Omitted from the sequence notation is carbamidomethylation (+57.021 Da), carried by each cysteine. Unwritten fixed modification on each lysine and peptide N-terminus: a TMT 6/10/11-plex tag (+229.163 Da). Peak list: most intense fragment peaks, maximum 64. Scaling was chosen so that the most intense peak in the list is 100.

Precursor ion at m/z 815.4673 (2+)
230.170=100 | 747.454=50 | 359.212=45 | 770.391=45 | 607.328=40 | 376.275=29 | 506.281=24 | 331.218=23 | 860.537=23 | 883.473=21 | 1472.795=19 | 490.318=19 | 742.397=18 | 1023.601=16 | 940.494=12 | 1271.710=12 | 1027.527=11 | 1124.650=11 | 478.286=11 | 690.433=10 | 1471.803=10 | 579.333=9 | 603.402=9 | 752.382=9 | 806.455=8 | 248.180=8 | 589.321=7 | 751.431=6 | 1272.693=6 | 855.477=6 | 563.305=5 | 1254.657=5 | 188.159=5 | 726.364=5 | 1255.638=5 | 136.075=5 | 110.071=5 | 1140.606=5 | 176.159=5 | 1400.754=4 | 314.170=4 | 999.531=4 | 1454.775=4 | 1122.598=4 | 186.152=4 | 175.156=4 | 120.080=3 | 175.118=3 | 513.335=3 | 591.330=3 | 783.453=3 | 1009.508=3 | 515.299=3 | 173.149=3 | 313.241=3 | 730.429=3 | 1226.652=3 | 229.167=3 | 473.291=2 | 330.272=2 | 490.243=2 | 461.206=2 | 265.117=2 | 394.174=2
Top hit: EFTYIGSLNK - 0.99
PTMs: only the fixed ones
Molecular formula: C70[13C]8H122N14[15N]2O21
Intensity explained: 82%
Measured neutral mass: 1628.920 Da
Residues the ladder does not order: none
Explained peaks:
230.170,cleaved tag
747.454,y(5)
359.212,b(1)
770.391,b(4)
607.328,b(3)
376.275,y(1)
506.281,b(2)
331.218,a(1)
860.537,y(6)
883.473,b(5)
490.318,y(2)
742.397,a(4)
1023.601,y(7)
940.494,b(6)
1271.710,y(9)
1027.527,b(7)
1124.650,y(8)
478.286,a(2)
690.433,y(4)
579.333,a(3)
603.402,y(3)
752.382,b(4)-H2O
806.455,prec-H2O^2
589.321,b(3)-H2O
855.477,a(5)
1254.657,b(9)
136.075,imm. Y
1140.606,b(8)
999.531,a(7)
1122.598,b(8)-H2O
120.080,imm. F
1009.508,b(7)-H2O
730.429,y(5)-NH3
1226.652,a(9)
473.291,y(2)-NH3
265.117,int TY

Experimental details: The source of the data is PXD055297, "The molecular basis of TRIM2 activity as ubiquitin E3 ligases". Species in the dataset: Homo sapiens and Mus musculus. Sample conditions: method: TMT isobaric labelling, high pH reversed-phase fractionation, nanoLC-MS/MS DDA; fraction: fraction 3. The peptides come from proteins digested with trypsin. Fragment ions were generated by HCD.